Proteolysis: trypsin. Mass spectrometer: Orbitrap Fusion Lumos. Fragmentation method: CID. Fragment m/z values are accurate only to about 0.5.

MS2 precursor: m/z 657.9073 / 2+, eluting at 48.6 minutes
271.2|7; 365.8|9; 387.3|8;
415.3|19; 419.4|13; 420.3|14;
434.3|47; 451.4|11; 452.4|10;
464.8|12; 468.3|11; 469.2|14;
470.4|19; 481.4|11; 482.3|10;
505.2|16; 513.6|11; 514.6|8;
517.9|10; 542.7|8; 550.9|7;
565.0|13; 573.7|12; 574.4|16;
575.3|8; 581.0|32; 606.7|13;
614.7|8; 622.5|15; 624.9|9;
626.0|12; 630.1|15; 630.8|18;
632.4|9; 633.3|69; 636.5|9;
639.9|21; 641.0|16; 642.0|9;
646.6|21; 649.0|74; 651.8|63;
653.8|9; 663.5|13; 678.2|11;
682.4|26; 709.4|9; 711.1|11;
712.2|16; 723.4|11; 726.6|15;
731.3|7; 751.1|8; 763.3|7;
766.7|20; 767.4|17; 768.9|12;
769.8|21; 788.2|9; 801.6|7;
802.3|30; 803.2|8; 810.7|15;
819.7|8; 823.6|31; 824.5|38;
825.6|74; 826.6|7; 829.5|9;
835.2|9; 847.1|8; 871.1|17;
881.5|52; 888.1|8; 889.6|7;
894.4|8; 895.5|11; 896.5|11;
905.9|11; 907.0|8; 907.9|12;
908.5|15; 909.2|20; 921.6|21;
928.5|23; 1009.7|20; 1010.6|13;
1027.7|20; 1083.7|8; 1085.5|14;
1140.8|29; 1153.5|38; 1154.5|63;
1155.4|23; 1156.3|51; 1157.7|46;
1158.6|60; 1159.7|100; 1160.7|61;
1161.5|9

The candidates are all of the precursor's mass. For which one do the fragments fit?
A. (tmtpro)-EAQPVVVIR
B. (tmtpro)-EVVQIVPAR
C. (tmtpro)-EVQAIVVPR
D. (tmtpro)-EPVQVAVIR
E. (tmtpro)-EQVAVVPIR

Option A. Count the b and y ions that match: 11 for A, 4 for B, 4 for C, 7 for D and 4 for E.

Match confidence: confident
Ion assignments: 271.2: y_2-NH3 | 387.3: y_3 | 434.3: b_1 | 505.2: b_2 | 633.3: b_3 | 649.0: parent-H2O++ | 682.4: y_6 | 801.6: a_5 | 810.7: y_7 | 829.5: b_5 | 881.5: y_8 | 928.5: b_6 | 1027.7: b_7 | 1140.8: b_8